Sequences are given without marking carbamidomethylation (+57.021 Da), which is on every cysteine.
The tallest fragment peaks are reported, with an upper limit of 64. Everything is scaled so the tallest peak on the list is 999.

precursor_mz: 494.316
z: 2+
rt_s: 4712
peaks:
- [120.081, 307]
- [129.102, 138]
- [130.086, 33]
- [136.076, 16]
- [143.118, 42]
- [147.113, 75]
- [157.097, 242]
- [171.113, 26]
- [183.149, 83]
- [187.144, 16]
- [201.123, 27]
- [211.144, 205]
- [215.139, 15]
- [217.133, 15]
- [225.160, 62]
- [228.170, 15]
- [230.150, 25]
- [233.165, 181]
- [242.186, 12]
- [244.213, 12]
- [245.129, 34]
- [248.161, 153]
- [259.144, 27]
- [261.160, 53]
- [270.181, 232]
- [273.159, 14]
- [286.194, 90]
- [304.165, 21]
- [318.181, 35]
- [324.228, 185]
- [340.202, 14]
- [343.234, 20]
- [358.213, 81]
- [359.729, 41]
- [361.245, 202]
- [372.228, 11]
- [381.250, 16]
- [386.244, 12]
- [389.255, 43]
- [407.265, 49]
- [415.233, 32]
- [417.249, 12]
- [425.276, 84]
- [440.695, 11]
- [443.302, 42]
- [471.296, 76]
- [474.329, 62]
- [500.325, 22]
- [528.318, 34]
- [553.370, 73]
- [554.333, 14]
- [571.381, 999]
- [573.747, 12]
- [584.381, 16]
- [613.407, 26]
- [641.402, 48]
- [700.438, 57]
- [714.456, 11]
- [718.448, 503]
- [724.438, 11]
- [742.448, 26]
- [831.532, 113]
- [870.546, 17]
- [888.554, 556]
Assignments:
147.113  y1
248.161  y2
361.245  y3
474.329  y4
571.381  y5
286.194  y5^2
718.448  y6
359.729  y6^2
831.532  y7
888.554  y8
157.097  b2
270.181  b3
417.249  b4
130.086  y1-NH3
230.150  y2-H2O
343.234  y3-H2O
553.370  y5-H2O
700.438  y6-H2O
407.265  y7-H2O^2
870.546  y8-H2O
129.102  a2
242.186  a3
389.255  a4
143.118  internal-GL-CO
171.113  internal-GL
183.149  internal-PL-CO
187.144  internal-LT-CO
211.144  internal-PL
215.139  internal-LT
217.133  internal-FP-CO
233.165  internal-LF-CO
245.129  internal-FP
261.160  internal-LF
318.181  internal-GLF
324.228  internal-PLL
358.213  internal-LFP
415.233  internal-GLFP
425.276  internal-PLLT
471.296  internal-LFPL
120.081  imm(F)
Proposed sequence: VGLFPLLTK [0.99]
Modified residues: none | Monoisotopic mass: 986.6165 Da | Bond coverage: 8 of 8 | Protein match: glycine--tRNA ligase (EHI_073460, C4LXL0) | Protein positions: 512-520 | Protein's organism: Entamoeba histolytica | Neutral mass: 986.617 Da | Residues the ladder does not order: none

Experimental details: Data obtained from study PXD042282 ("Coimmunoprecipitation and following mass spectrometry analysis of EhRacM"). Sample source (organism): Entamoeba histolytica HM-1:IMSS. The study asks which proteins bind the Rho small GTPase EhRacM, a negative regulator of macropinocytosis in Entamoeba histolytica. HA-tagged EhRacM and an empty HA vector (mock) were expressed in trophozoites, crosslinked, and immunoprecipitated with anti-HA. Three independent co-IP pairs were analysed by shotgun proteomics. Sample details: strain: HM-1:IMSS; material: trophozoites; genotype: empty vector (pEhEx-HA mock); treatment: DSP crosslinking; medium: BIS medium; extract: anti-HA co-immunoprecipitation eluate. The peptides result from digestion with trypsin. Instrument for these spectra: Orbitrap Fusion Lumos.